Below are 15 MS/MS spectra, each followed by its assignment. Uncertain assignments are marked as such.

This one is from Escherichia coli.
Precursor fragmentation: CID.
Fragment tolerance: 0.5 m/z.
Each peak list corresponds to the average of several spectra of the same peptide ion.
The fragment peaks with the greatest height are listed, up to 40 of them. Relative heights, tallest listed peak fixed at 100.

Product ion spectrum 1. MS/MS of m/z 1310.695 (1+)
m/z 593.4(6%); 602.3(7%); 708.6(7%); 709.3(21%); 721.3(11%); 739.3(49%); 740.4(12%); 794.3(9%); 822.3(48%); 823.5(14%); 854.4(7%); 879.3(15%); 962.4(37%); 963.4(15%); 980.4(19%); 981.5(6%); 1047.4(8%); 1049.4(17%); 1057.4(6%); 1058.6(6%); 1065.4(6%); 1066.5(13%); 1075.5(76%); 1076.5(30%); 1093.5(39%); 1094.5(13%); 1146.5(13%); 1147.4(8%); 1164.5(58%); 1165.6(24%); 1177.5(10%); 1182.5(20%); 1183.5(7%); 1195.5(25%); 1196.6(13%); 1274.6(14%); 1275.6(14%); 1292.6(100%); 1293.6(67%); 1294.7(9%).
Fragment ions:
1292.6 p-H2O
1075.5 b10-H2O
1164.5 b11
739.3 y7
822.3 b7
1093.5 b10
962.4 b9-H2O
1076.5 b10-H2O 13C
1195.5 y11
1165.6 b11 13C
709.3 b6
980.4 b9
879.3 b8
963.4 b9-H2O 13C
1066.5 y10
1094.5 b10 13C
1196.6 y11 13C
1146.5 b11-H2O
740.4 y7 13C
721.3 y7-H2O
1177.5 y11-H2O
794.3 a7
1147.4 b11-H2O 13C
602.3 y6
854.4 y8
981.5 b9 13C
Proposed peptides:
#1 DEVIDHLGTIAK, probability 99%
Chemical formula: C57H95N15O20
Bond coverage: 10 of 11
Protein match: Chaperone protein HtpG (htpG, P0A6Z3)
Organism: Escherichia coli
Stretches of unproven order: V3-I4

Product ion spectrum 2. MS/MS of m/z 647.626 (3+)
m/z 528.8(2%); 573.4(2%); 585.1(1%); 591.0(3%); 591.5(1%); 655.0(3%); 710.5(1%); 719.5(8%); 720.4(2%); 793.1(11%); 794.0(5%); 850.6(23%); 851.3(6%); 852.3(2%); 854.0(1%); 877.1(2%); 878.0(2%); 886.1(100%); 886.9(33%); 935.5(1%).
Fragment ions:
886.1 y14²⁺
850.6 y13²⁺
793.1 y12²⁺
719.5 y11²⁺
655.0 y10²⁺
591.0 y14³⁺
877.1 y14-H2O²⁺
Proposed peptides:
#1 AVADFEYEMQLAHM[Oxidation]NR, probability 45%
#2 AVADFEYEM[Oxidation]QLAHMNR, probability 45%
Protein match: Phosphopantetheine adenylyltransferase (coaD, P0A6I6)
Organism: Escherichia coli

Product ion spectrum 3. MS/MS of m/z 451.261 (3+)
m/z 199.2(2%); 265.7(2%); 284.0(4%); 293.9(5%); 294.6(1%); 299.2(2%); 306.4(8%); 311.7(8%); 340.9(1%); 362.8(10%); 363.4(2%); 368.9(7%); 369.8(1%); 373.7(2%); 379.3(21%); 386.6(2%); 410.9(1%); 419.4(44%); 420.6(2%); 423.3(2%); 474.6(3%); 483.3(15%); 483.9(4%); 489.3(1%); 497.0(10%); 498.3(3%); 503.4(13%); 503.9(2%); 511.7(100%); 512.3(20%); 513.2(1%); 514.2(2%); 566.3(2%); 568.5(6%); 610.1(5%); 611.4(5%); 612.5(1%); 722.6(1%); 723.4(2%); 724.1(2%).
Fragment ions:
511.7 y9²⁺ or b10-H2O²⁺
419.4 y7²⁺
379.3 y10³⁺
483.3 y8²⁺
362.8 y6²⁺
568.5 y10²⁺
611.4 y5
498.3 b5-NH3
612.5 y5 13C
Proposed peptides:
#1 ESIGQLISVLHR, probability 98%
Chemical formula: C59H102N18O18
Bond coverage: 5 of 11
Protein match: Signal transduction histidine-protein kinase BarA (barA, P0AEC5)
Organism: Escherichia coli
Stretches of unproven order: E1-S2, I3-G4, S8-R12

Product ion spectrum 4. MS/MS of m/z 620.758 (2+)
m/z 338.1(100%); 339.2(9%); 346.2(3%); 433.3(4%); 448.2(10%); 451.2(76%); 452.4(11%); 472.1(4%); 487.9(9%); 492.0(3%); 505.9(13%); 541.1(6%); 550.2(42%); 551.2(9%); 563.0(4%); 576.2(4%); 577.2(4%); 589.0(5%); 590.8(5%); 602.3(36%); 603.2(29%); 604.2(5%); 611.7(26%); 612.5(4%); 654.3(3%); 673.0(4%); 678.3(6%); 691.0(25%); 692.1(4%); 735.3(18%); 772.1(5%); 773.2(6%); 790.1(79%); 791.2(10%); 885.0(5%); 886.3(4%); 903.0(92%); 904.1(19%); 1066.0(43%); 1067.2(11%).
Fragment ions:
338.1 y2
790.1 b7
451.2 y3
550.2 y4
611.7 p-H2O²⁺
691.0 b6
735.3 y6
505.9 b4
452.4 y3 13C
791.2 b7 13C
448.2 y7²⁺
551.2 y4 13C
487.9 b4-H2O
773.2 b7-NH3
678.3 y5
772.1 b7-H2O
886.3 b8-NH3
673.0 b6-H2O
563.0 b5
692.1 b6 13C
Proposed peptides:
#1 C[Pyro-carbamidomethyl]DSC[Carbamidomethyl]GQVLYR, probability 99%
Bond coverage: 6 of 9
Protein match: Acetyl-coenzyme A carboxylase carboxyl transferase subunit beta (accD, P0A9Q5)
Organism: Escherichia coli
Stretches of unproven order: C1-S3, Y9-R10

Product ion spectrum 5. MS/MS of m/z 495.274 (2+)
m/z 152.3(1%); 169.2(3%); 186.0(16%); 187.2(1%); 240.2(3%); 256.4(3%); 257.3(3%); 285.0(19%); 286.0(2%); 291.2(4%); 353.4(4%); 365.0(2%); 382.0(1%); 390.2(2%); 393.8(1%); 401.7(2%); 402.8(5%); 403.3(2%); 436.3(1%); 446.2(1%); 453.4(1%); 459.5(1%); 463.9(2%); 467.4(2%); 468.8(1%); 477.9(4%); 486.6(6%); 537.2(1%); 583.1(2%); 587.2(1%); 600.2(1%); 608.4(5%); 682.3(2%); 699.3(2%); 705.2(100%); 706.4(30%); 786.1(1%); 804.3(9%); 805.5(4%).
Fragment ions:
705.2 y7
285.0 b3
186.0 b2
804.3 y8
402.8 y8²⁺
608.4 y6
353.4 y7²⁺
291.2 y3
699.3 b7
365.0 b4-NH3
Proposed peptides:
#1 ANVPAFVSGK, probability 99%
Chemical formula: C45H72N12O13
Bond coverage: 4 of 9
Protein match: DNA-binding protein HU-alpha (hupA, P0ACF0)
Organism: Escherichia coli
Stretches of unproven order: A1-N2, A5-V7, S8-K10

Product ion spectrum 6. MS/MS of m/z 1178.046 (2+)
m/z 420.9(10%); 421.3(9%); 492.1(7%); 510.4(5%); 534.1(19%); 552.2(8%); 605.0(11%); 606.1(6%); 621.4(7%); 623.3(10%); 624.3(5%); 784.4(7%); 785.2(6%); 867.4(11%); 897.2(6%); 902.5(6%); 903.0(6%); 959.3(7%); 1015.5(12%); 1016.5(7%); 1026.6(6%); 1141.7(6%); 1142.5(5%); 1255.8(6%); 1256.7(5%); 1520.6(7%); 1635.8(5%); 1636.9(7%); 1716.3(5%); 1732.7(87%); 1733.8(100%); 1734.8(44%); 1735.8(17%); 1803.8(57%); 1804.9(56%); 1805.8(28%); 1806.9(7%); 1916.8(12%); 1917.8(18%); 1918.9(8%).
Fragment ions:
1733.8 y13 13C
1732.7 y13
1803.8 y14
1804.9 y14 13C
534.1 b5-H2O
1015.5 y16²⁺
1916.8 y15
623.3 b6
421.3 b4-H2O
552.2 b5
492.1 y3
784.4 y5
1520.6 y11
621.4 y4
902.5 y14²⁺
1141.7 y8
897.2 y6
1026.6 y7
624.3 b6 13C
1142.5 y8 13C
1635.8 y12
Proposed peptides:
#1 EPVIIAPDYTDDELYEWMR, probability 99%
Chemical formula: C107H155N23O35S
Bond coverage: 12 of 18
Protein match: Uncharacterized protein YdfC (ydfC, P21418)
Organism: Escherichia coli
Stretches of unproven order: E1-V3, Y9-D11, W17-R19

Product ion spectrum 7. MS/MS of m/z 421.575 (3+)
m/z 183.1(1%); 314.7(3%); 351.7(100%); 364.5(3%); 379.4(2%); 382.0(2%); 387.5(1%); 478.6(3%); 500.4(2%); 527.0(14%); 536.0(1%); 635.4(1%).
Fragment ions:
351.7 y9³⁺
527.0 y9²⁺
314.7 y5²⁺
364.5 y6²⁺
478.6 y8²⁺
635.4 b6
Proposed peptides:
#1 E[Glu->pyro-Glu]VPVEVKPEVR, probability 99%
Chemical formula: C57H95N15O17
Bond coverage: 4 of 10
Protein match: Autonomous glycyl radical cofactor (grcA, P68066)
Organism: Escherichia coli
Stretches of unproven order: E1-V2, V4-E5, K7-R11

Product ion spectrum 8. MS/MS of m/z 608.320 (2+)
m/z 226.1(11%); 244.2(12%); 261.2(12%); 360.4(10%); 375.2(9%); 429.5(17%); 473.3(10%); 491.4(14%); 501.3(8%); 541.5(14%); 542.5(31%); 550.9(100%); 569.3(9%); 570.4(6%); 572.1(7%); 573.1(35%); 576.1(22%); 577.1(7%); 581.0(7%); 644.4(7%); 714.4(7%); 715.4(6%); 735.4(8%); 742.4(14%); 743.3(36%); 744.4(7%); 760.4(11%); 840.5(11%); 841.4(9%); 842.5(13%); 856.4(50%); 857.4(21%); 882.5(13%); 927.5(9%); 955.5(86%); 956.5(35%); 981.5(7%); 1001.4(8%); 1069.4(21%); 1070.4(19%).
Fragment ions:
550.9 y9²⁺
955.5 b8
856.4 b7
743.3 b6
956.5 b8 13C
1069.4 b9
429.5 y7²⁺
261.2 y2
244.2 b2 or y2-NH3
226.1 b2-H2O
840.5 y7-NH3
360.4 y3
473.3 y4
927.5 a8
644.4 b5
744.4 b6 13C
Proposed peptides:
#1 DQDREVLVNK, probability 99%
Chemical formula: C50H86N16O19
Bond coverage: 7 of 9
Protein match: Phosphotransferase RcsD (rcsD, P39838)
Organism: Escherichia coli
Stretches of unproven order: Q2-D3, R4-E5

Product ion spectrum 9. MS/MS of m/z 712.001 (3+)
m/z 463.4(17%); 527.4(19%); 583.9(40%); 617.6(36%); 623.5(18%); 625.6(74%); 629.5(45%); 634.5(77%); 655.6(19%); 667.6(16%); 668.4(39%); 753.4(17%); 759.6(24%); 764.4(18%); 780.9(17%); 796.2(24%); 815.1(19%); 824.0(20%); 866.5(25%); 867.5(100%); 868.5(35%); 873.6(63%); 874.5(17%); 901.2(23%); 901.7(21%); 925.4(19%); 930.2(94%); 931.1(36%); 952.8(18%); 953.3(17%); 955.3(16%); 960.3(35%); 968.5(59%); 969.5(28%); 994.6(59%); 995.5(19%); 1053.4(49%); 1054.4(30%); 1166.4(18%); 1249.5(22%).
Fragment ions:
867.5 y7
930.2 b16²⁺
634.5 b11²⁺
873.6 b15²⁺
968.5 y8
994.6 b17²⁺
1053.4 b9
583.9 b10²⁺
868.5 y7 13C
1054.4 b9 13C
969.5 y8 13C
866.5 y14-H2O²⁺
796.2 b7
759.6 b13²⁺
1249.5 b11-H2O
824.0 b14²⁺
527.4 b9²⁺
925.4 b8
1166.4 b10
463.4 b8²⁺
Proposed peptides:
#1 DPTATM[Oxidation]YEQLTYSEVLEK, probability 90%
Chemical formula: C93H144N20O35S
Bond coverage: 10 of 17
Protein match: Uridylate kinase (pyrH, P0A7E9)
Organism: Escherichia coli
Stretches of unproven order: D1-Y7, Y12-S13

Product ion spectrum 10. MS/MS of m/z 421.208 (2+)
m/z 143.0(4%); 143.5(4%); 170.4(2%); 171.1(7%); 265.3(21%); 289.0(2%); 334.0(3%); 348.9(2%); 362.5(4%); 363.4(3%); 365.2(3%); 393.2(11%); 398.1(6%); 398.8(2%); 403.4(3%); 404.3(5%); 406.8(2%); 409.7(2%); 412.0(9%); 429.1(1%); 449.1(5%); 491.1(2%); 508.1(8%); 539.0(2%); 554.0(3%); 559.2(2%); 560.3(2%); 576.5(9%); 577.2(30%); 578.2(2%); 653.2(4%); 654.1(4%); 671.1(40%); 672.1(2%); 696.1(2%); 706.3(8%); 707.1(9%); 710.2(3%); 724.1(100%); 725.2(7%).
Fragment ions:
724.1 b6
671.1 y5
577.2 b5
265.3 y2
393.2 y3
707.1 b6-NH3
412.0 p-H2O²⁺
508.1 y4
706.3 b6-H2O
171.1 b2
725.2 b6 13C
449.1 b4
654.1 y5-NH3
143.0 a2
653.2 y5-H2O
334.0 b3
672.1 y5 13C
578.2 b5 13C
Proposed peptides:
#1 GIYDQFV, probability 99%
Chemical formula: C40H56N8O12
Bond coverage: 5 of 6
Protein match: Lactaldehyde dehydrogenase (aldA, P25553)
Organism: Escherichia coli
Stretches of unproven order: G1-I2

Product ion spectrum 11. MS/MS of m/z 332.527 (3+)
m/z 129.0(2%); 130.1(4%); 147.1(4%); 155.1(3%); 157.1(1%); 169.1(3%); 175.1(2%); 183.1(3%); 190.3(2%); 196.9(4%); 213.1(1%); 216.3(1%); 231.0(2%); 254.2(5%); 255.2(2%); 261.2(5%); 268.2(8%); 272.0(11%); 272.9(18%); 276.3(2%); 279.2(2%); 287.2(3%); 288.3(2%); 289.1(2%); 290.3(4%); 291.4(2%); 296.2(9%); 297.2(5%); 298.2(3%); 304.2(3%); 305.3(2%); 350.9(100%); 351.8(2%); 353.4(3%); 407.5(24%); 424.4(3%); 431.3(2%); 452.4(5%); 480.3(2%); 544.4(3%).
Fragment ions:
350.9 y6²⁺
407.5 y7²⁺
272.9 y4²⁺
272.0 y7³⁺
296.2 b3
268.2 a3
452.4 b5
130.1 y1-NH3
147.1 y1
183.1 b2
544.4 y4
155.1 a2
431.3 y3
Proposed peptides:
#1 E[Glu->pyro-Glu]ALGVLHFK, probability 99%
Chemical formula: C48H74N12O11
Bond coverage: 5 of 8
Protein match: CDP-diacylglycerol--serine O-phosphatidyltransferase PssA (pssA, P23830)
Organism: Escherichia coli
Stretches of unproven order: E1-A2, G4-V5, H7-F8

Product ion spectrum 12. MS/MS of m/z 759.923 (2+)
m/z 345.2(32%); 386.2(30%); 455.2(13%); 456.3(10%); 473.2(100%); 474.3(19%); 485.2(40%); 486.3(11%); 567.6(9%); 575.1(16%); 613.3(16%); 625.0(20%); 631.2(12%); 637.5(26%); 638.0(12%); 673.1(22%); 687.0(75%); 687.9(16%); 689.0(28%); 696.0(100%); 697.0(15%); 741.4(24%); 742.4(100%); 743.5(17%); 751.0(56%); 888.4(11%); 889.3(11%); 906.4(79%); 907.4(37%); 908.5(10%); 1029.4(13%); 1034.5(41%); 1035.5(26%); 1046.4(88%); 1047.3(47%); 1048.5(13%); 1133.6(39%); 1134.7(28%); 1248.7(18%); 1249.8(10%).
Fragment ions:
742.4 b7-H2O
473.2 y4
1046.4 b10
906.4 y8
687.0 b13²⁺
751.0 p-H2O²⁺
1047.3 b10 13C
1034.5 y9
485.2 b5
1133.6 y10
907.4 y8 13C
386.2 b4
1134.7 y10 13C
689.0 y12²⁺
1035.5 y9 13C
637.5 b12²⁺
741.4 y7-H2O
625.0 y11²⁺
474.3 y4 13C
1248.7 y11
743.5 b7-H2O 13C
613.3 b6
1029.4 b10-NH3
455.2 y4-H2O
486.3 b5 13C
888.4 y8-H2O
1249.8 y11 13C
567.6 y10²⁺
Proposed peptides:
#1 AAKDVKFGNDARVK, probability 99%
Chemical formula: C66H111N21O20
Bond coverage: 8 of 13
Protein match: Chaperonin GroEL (groEL, P0A6F5)
Organism: Escherichia coli
Stretches of unproven order: F7-D10, A11-R12

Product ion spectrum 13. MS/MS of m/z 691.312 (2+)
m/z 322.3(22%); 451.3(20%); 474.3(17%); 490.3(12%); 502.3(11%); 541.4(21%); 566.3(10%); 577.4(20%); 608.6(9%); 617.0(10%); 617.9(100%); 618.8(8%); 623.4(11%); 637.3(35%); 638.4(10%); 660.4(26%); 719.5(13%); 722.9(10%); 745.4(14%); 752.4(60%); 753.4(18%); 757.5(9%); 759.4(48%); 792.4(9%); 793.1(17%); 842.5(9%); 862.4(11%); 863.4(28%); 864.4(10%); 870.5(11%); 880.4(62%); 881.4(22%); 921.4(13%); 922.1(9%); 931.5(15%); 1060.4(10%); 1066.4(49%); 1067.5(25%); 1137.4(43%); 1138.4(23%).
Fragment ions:
617.9 y10²⁺
880.4 y7
752.4 y6
1066.4 y8
1137.4 y9
637.3 y5
863.4 y7-NH3
1067.5 y8 13C
1138.4 y9 13C
322.3 y2
881.4 y7 13C
451.3 y3
753.4 y6 13C
474.3 a4
931.5 b8
745.4 b6
502.3 b4
862.4 y7-H2O
566.3 y4
1060.4 b9
638.4 y5 13C
864.4 y7-NH3 13C
Proposed peptides:
#1 FPAWQDADEFR, probability 99%
Chemical formula: C64H84N16O19
Bond coverage: 9 of 10
Protein match: Omega-amidase YafV (yafV, Q47679)
Organism: Escherichia coli
Stretches of unproven order: F10-R11

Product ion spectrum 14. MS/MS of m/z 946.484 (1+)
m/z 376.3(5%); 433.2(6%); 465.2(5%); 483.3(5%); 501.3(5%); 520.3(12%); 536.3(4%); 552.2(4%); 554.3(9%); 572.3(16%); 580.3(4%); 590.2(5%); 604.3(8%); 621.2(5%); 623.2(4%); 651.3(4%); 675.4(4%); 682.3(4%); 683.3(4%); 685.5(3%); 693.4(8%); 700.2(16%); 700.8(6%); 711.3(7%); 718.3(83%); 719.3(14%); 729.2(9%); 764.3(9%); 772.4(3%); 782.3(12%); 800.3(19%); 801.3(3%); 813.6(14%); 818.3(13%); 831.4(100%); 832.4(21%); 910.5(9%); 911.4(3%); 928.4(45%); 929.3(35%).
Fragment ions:
831.4 y9
718.3 y8
928.4 p-H2O
832.4 y9 13C
800.3 b9
719.3 y8 13C
520.3 y6
782.3 b9-H2O
729.2 b8
711.3 b8-H2O
433.2 y5
801.3 b9 13C
Proposed peptides:
#1 DLPTSGSAAK, probability 99%
Chemical formula: C39H67N11O16
Bond coverage: 6 of 9
Protein match: DNA topoisomerase 1 (topA, P06612)
Organism: Escherichia coli
Stretches of unproven order: P3-T4, G6-A8

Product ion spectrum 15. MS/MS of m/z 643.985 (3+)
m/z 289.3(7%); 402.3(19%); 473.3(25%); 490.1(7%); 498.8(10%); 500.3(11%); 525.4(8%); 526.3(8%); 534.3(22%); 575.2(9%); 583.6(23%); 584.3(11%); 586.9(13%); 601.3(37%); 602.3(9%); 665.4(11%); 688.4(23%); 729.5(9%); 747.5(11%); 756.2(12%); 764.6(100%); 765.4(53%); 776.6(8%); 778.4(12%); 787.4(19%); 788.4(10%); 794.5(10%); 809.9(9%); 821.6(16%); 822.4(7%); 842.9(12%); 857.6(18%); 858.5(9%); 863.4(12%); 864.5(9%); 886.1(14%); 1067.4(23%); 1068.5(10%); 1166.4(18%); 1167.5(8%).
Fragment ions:
764.6 y6 or b16²⁺
601.3 y5
473.3 y4
1067.4 b12
583.6 b13²⁺
534.3 b12²⁺
402.3 y3
1166.4 b13
863.4 y7
665.4 b14²⁺
794.5 y15²⁺
1068.5 b12 13C
498.8 b11²⁺
602.3 y5 13C
729.5 b15²⁺
525.4 y9²⁺ or b12-H2O²⁺
1167.5 b13 13C
289.3 y2
Proposed peptides:
#1 AEAANGNGPVDAVYQAINR, probability 99%
Chemical formula: C81H128N26O29
Bond coverage: 8 of 18
Protein match: 2-isopropylmalate synthase (leuA, P09151)
Organism: Escherichia coli
Stretches of unproven order: A1-A4, N5-D11, N18-R19